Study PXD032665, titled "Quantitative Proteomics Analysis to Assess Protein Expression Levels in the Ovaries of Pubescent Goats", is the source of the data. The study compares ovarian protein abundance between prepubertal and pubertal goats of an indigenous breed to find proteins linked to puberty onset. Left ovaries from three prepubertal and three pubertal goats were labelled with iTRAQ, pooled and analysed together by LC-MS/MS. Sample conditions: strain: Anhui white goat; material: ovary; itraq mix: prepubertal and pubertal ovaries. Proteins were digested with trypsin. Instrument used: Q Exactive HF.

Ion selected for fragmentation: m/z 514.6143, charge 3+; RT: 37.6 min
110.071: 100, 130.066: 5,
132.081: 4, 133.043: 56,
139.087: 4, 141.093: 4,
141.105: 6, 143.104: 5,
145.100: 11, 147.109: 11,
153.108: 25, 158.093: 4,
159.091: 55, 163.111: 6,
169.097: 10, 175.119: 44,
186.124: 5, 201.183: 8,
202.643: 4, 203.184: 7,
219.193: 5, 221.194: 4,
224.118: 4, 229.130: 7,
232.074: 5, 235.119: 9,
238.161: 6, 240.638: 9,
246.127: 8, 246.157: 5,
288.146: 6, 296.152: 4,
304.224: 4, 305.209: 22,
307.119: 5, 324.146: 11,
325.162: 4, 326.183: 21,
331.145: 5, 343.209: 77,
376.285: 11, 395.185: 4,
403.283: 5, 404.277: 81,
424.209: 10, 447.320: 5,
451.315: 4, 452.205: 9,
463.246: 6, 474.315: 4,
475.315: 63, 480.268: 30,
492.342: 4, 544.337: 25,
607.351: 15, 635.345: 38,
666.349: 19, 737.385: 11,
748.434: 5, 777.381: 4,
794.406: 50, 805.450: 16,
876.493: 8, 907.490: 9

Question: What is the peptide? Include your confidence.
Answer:
- (+304.21)-VAC(+57.02)IGAWHPAR [0.99]

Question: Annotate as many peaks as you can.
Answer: 175.12 -> y1, 246.16 -> y2, 343.21 -> y3, 480.27 -> y4, 240.64 -> y4^2, 666.35 -> y5, 737.39 -> y6, 794.41 -> y7, 907.49 -> y8, 404.28 -> b1, 475.32 -> b2, 635.35 -> b3, 748.43 -> b4, 805.45 -> b5, 876.49 -> b6, 158.09 -> y1-17, 229.13 -> y2-17, 326.18 -> y3-17, 463.25 -> y4-17, 325.16 -> y5-17^2, 777.38 -> y7-17, 376.29 -> a1, 447.32 -> a2, 607.35 -> a3, 169.10 -> internal PA, 232.07 -> internal AC(+57.02), 235.12 -> internal HP, 296.15 -> internal WH-28, 324.15 -> internal WH, 331.15 -> internal C(+57.02)IG, 395.19 -> internal AWH, 452.21 -> internal GAWH, 110.07 -> immonium H, 133.04 -> immonium C(cam), 159.09 -> immonium W

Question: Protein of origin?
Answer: Ribosomal protein L3 like (RPL3L, A0A452FDN8), residues 252 to 262 (other genes whose proteins hold it: 4).

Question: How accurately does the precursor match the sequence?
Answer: Using the theoretical m/z of 514.6153, one obtains an error of -1.9 ppm.

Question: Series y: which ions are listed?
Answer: y1, y2, y3, y4, y5, y6, y7 and y8.